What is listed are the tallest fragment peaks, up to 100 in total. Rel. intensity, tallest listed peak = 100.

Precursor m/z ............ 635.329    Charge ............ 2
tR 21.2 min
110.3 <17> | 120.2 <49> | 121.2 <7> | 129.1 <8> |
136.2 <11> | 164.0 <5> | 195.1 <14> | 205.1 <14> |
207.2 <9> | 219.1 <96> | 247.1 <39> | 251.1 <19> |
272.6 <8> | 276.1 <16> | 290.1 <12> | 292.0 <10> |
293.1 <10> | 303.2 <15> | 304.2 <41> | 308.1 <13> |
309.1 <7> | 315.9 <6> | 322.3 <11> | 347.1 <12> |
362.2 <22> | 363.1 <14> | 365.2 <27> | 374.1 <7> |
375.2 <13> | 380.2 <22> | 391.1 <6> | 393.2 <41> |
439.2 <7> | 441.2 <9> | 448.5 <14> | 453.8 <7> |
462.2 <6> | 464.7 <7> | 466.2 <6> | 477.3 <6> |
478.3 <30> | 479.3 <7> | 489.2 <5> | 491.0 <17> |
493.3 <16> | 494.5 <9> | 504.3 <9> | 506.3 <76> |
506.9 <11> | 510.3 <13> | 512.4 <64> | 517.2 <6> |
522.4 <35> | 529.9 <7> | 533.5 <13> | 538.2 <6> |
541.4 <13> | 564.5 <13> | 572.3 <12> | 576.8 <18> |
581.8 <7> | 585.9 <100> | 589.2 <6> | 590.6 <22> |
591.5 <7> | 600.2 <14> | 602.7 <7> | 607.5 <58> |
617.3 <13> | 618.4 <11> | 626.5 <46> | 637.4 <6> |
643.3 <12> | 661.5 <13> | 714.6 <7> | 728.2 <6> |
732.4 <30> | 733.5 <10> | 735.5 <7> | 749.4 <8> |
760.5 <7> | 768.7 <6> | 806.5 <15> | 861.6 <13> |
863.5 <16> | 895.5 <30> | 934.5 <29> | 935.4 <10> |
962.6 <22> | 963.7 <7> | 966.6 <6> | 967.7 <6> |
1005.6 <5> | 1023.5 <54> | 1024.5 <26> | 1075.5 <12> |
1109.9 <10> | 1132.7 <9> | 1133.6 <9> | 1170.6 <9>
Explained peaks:
y3 +EAA	290.1
y7	732.4
y8 +Y	895.5
y8^2	448.5
y9 +A	966.6
y10 +G	1023.5
y10^2	512.4
y11 +F	1170.6
y11^2	585.9
b2 +VF	247.1
b3 +G	304.2
b4 +A	375.2
b5 +Y	538.2
y8-18^2	439.2
y10-18	1005.6
a2	219.1
a3	276.1
a5	510.3
prec-18^2	626.5
immonium F	120.2
y7+i	733.5
y10+i	1024.5
Peptide call: VFGAYAKKDEAA (prob. 0.99)
Formula: C58H88N14O18
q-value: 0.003
Residues whose order the peaks leave open: A6-D9, E10-A12

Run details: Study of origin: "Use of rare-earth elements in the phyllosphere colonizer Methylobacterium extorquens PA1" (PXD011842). Sample species: Methylorubrum extorquens PA1. Recorded for this sample: strain: PA1; material: bacterial cells. Digestion: trypsin. Acquisition details: instrument Orbitrap Fusion, fragmentation HCD. Low-resolution MS/MS; allow 0.5 m/z on fragment masses.